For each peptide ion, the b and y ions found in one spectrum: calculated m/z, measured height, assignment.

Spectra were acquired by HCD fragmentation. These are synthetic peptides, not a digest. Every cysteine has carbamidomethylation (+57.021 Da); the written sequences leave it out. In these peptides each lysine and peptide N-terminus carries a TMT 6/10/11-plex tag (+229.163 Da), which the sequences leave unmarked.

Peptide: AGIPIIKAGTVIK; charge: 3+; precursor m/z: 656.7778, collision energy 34
> m=301.207 i=16 = b1
> m=358.229 i=21 = b2
> m=376.276 i=25 = y1
> m=471.313 i=80 = b3
> m=489.360 i=17 = y2
> m=568.366 i=2 = b4
> m=576.399 i=38 = b7++
> m=587.900 i=19 = y7++
> m=588.428 i=15 = y3
> m=611.918 i=30 = b8++
> m=640.429 i=13 = b9++
> m=644.442 i=19 = y8++
> m=681.450 i=11 = b5
> m=689.476 i=7 = y4
> m=690.953 i=15 = b10++
> m=700.984 i=3 = y9++
> m=740.487 i=20 = b11++
> m=746.497 i=19 = y5
> m=749.510 i=100 = y10++
> m=794.534 i=5 = b6
> m=797.029 i=11 = b12++
> m=806.052 i=5 = y11++
> m=817.534 i=15 = y6
> m=834.563 i=14 = y12++
> m=1174.792 i=2 = y7

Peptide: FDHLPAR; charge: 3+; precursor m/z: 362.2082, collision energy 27
> m=172.108 i=8 = y3++
> m=175.119 i=20 = y1
> m=228.650 i=2 = y4++
> m=246.156 i=3 = y2
> m=297.180 i=2 = y5++
> m=315.166 i=41 = b3++
> m=343.209 i=100 = y3
> m=371.708 i=2 = b4++
> m=377.239 i=2 = b1
> m=456.293 i=12 = y4
> m=492.266 i=51 = b2
> m=629.324 i=42 = b3

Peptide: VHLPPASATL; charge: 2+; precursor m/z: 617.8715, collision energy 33
> m=132.102 i=3 = y1
> m=233.150 i=25 = y2
> m=304.187 i=1 = y3
> m=329.239 i=8 = b1
> m=387.247 i=2 = b5++
> m=422.766 i=24 = b6++
> m=466.298 i=49 = b2
> m=501.800 i=16 = b8++
> m=552.324 i=9 = b9++
> m=559.309 i=4 = y6
> m=579.382 i=100 = b3
> m=656.361 i=25 = y7
> m=676.434 i=5 = b4
> m=844.524 i=5 = b6
> m=931.556 i=3 = b7
> m=1002.593 i=5 = b8

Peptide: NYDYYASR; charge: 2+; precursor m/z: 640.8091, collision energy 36
> m=175.119 i=42 = y1
> m=262.151 i=7 = y2
> m=333.188 i=6 = y3
> m=344.213 i=17 = b1
> m=496.251 i=4 = y4
> m=507.276 i=6 = b2
> m=622.303 i=100 = b3
> m=659.315 i=91 = y5
> m=774.342 i=11 = y6
> m=785.367 i=59 = b4
> m=937.405 i=13 = y7
> m=948.430 i=35 = b5
> m=1019.467 i=23 = b6
> m=1106.499 i=16 = b7

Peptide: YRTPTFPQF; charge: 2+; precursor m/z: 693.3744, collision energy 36
> m=166.086 i=10 = y1
> m=294.145 i=22 = y2
> m=374.221 i=2 = b4++
> m=391.198 i=100 = y3
> m=393.234 i=15 = b1
> m=424.745 i=35 = b5++
> m=498.279 i=61 = b6++
> m=538.266 i=13 = y4
> m=546.806 i=81 = b7++
> m=549.335 i=23 = b2
> m=610.835 i=89 = b8++
> m=650.382 i=9 = b3
> m=736.366 i=5 = y6
> m=747.435 i=1 = b4
> m=837.414 i=3 = y7
> m=848.483 i=36 = b5
> m=993.515 i=7 = y8
> m=995.551 i=78 = b6
> m=1220.662 i=5 = b8

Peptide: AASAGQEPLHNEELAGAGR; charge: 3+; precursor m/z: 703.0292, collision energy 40
> m=175.119 i=16 = y1
> m=232.140 i=5 = y2
> m=301.207 i=20 = b1
> m=303.178 i=4 = y3
> m=360.199 i=16 = y4
> m=372.244 i=21 = b2
> m=431.236 i=22 = y5
> m=459.276 i=35 = b3
> m=527.257 i=23 = y10++
> m=530.314 i=55 = b4
> m=544.320 i=30 = y6
> m=583.799 i=2 = y11++
> m=587.335 i=53 = b5
> m=596.320 i=7 = b10++
> m=632.326 i=6 = y12++
> m=653.341 i=6 = b11++
> m=673.363 i=30 = y7
> m=715.394 i=72 = b6
> m=717.862 i=5 = b12++
> m=782.384 i=7 = b13++
> m=802.405 i=38 = y8
> m=838.926 i=2 = b14++
> m=844.436 i=100 = b7
> m=874.444 i=2 = b15++
> m=916.448 i=95 = y9
> m=941.489 i=20 = b8
> m=1053.507 i=46 = y10
> m=1166.591 i=15 = y11
> m=1263.644 i=29 = y12
> m=1392.687 i=3 = y13
> m=1577.767 i=2 = y15

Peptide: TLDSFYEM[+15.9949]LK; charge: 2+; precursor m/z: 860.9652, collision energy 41
> m=331.218 i=50 = b1
> m=376.276 i=48 = y1
> m=444.302 i=19 = b2
> m=489.360 i=22 = y2
> m=559.329 i=100 = b3
> m=636.395 i=1 = y3
> m=646.361 i=40 = b4
> m=765.438 i=37 = y4
> m=793.429 i=38 = b5
> m=928.501 i=19 = y5
> m=956.493 i=24 = b6
> m=1085.535 i=26 = b7

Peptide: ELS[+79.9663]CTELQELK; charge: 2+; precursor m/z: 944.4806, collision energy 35
> m=359.213 i=90 = b1
> m=376.276 i=100 = y1
> m=472.297 i=37 = b2
> m=489.360 i=57 = y2
> m=618.402 i=38 = y3
> m=746.461 i=29 = y4
> m=988.588 i=12 = y6
> m=1089.635 i=13 = y7
> m=1249.666 i=17 = y8

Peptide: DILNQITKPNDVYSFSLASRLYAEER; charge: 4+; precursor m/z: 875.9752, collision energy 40
> m=175.119 i=83 = y1
> m=304.162 i=100 = y2
> m=345.197 i=81 = b1
> m=433.204 i=3 = y3
> m=458.281 i=60 = b2
> m=468.749 i=1 = y7++
> m=504.241 i=11 = y4
> m=512.265 i=2 = y8++
> m=547.783 i=2 = y9++
> m=571.365 i=50 = b3
> m=604.325 i=3 = y10++
> m=647.841 i=3 = y11++
> m=667.305 i=15 = y5
> m=685.408 i=50 = b4
> m=692.932 i=68 = b8++
> m=721.375 i=5 = y12++
> m=741.458 i=2 = b9++
> m=764.891 i=5 = y13++
> m=780.389 i=21 = y6
> m=798.480 i=7 = b10++
> m=813.467 i=63 = b5
> m=825.434 i=6 = y19+++
> m=846.423 i=9 = y14++
> m=855.993 i=53 = b11++
> m=859.117 i=7 = y20+++
> m=895.957 i=53 = y15++
> m=896.811 i=2 = y21+++
> m=905.527 i=17 = b12++
> m=926.551 i=28 = b6
> m=939.497 i=5 = y22+++
> m=953.471 i=7 = y16++
> m=977.512 i=7 = y23+++
> m=987.059 i=9 = b13++
> m=999.887 i=2 = b22+++
> m=1015.207 i=5 = y24+++
> m=1027.599 i=17 = b7
> m=1030.575 i=7 = b14++
> m=1052.901 i=4 = y25+++
> m=1059.019 i=70 = y18++
> m=1066.580 i=10 = b24+++
> m=1094.559 i=4 = y9
> m=1109.594 i=14 = b25+++
> m=1147.625 i=5 = b16++
> m=1237.647 i=5 = y19++
> m=1288.171 i=7 = y20++
> m=1522.306 i=3 = y24++
> m=1790.907 i=3 = y15